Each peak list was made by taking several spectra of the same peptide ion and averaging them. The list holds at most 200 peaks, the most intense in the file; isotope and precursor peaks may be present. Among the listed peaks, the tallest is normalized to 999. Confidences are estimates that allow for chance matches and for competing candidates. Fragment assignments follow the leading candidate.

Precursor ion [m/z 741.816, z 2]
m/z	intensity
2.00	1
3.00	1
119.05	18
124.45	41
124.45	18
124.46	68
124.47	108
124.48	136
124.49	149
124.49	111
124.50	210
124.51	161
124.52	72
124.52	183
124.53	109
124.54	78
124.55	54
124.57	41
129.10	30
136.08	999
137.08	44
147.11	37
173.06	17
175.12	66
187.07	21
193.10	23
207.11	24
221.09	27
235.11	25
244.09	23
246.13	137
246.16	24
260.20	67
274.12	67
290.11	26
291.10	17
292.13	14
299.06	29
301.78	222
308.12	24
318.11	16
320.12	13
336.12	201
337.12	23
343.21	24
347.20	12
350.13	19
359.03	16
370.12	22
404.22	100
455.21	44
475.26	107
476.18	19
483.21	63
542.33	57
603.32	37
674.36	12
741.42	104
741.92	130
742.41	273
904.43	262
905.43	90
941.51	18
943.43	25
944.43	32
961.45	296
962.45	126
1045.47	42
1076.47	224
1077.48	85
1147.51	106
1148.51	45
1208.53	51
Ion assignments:
y1 +R	175.12
y2 +A	246.16
y3 +T	347.20
y4 +G	404.22
y5 +A	475.26
y6 +Q	603.32
y7 +A	674.36
y8 +W[+43.9898]	904.43
y9 +G	961.45
y10 +D	1076.47
y11 +A	1147.51
b2 +DG	173.06
b3 +Y	336.12
y9-H2O	943.43
y9-NH3	944.43
b3-H2O	318.11
a3	308.12
internal AD	187.07
internal GY-CO	193.10
internal YA-CO	207.11
internal GY	221.09
internal YA	235.11
internal ADG	244.09
internal GYA	292.13
internal YAD	350.13
imm. Y	136.08
imm. Y+i	137.08
b3+i	337.12
y8+i	905.43
y9+i	962.45
y10+i	1077.48
y11+i	1148.51
Candidate: DGYADGW[+43.9898]AQAGTAR
Estimated confidence: high
Elemental formula: C62H87N19O24
Monoisotopic mass: 1481.6171 Da
Bonds covered: 12 of 13
Protein's organism: Escherichia coli
Order taken from the database: D1-G2

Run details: Origin (species): Escherichia coli. Method used for fragmentation: HCD.